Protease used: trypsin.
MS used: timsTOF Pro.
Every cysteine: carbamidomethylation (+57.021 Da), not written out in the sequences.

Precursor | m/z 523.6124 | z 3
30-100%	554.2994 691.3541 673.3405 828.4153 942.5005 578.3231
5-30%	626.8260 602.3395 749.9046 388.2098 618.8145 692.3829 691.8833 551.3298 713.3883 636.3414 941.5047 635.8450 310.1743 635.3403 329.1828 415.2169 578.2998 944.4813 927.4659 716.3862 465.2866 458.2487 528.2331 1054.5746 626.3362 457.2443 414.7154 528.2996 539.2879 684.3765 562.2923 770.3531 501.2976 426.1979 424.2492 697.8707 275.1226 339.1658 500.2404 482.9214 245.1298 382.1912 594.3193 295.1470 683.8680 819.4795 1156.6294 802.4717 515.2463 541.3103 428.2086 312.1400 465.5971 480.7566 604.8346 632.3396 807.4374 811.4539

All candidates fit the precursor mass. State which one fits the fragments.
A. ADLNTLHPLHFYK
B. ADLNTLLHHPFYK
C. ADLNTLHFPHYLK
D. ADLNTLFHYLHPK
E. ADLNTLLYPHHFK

It's B: ADLNTLLHHPFYK.

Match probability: 99%
Interpreted peaks: y2 +YK = 310.1743, y3 +F = 457.2443, y4 +P = 554.2994, y5 +H = 691.3541, y6 +H = 828.4153, y6++ = 414.7154, y7 +L = 941.5047, y8 +L = 1054.5746, y9++ +T = 578.3231, y10++ +N = 635.3403, y11++ +L = 691.8833, b5 = 515.2463, y10-H2O++ = 626.3362, y10-NH3++ = 626.8260, internal-LNT = 329.1828, internal-LHH = 388.2098, y10++ 13C = 635.8450, y10++ 13C2 = 636.3414, y11++ 13C = 692.3829